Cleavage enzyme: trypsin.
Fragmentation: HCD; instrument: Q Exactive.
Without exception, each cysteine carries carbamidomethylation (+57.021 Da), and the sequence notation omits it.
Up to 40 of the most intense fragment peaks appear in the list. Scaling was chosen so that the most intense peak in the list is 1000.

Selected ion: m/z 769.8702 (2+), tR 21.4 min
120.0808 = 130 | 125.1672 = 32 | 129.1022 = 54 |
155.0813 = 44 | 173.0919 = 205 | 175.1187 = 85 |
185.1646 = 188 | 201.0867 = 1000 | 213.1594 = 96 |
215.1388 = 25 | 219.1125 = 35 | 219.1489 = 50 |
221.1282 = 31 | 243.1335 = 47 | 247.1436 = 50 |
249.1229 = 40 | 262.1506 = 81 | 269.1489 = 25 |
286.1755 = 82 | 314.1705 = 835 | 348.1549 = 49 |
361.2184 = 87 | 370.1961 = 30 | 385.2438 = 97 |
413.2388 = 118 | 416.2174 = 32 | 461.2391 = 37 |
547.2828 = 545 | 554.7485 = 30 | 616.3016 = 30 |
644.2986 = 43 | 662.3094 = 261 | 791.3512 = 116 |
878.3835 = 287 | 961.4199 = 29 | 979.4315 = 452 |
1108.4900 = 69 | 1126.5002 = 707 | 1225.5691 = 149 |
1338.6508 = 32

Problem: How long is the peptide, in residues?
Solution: 14 amino acid residues.

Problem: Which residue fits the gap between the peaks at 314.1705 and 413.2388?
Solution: The separation is 99.0683, consistent with valine (V) at residue mass 99.0684.

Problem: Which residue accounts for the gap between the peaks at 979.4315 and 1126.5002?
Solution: The residue matching the gap of 147.0687 is phenylalanine (F), residue mass 147.0684.

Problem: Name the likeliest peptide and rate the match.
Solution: AELVFTSEN[Deamidated]GEVSR - 0.99

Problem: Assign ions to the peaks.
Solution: imm(F) at 120.0808; a(2) at 173.0919; y(1) at 175.1187; LV-CO internal at 185.1646; b(2) at 201.0867; LV internal at 213.1594; EL-CO internal at 215.1388; VF-CO internal at 219.1489; FT-CO internal at 221.1282; EL internal at 243.1335; VF internal at 247.1436; FT internal at 249.1229; y(2) at 262.1506; a(3) at 286.1755; b(3) at 314.1705; y(3) at 361.2184; a(4) at 385.2438; b(4) at 413.2388; y(5) at 547.2828; y(10)-H2O++ at 554.7485; y(6)-H2O at 644.2986; y(6) at 662.3094; y(7) at 791.3512; y(8) at 878.3835; y(9)-H2O at 961.4199; y(9) at 979.4315; y(10)-H2O at 1108.4900; y(10) at 1126.5002; y(11) at 1225.5691; y(12) at 1338.6508

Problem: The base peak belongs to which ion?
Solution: The peak at m/z 201.0867 is the ion b(2), which here means the first 2 residues (AE), charge 1+.

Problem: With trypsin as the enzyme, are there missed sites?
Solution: None.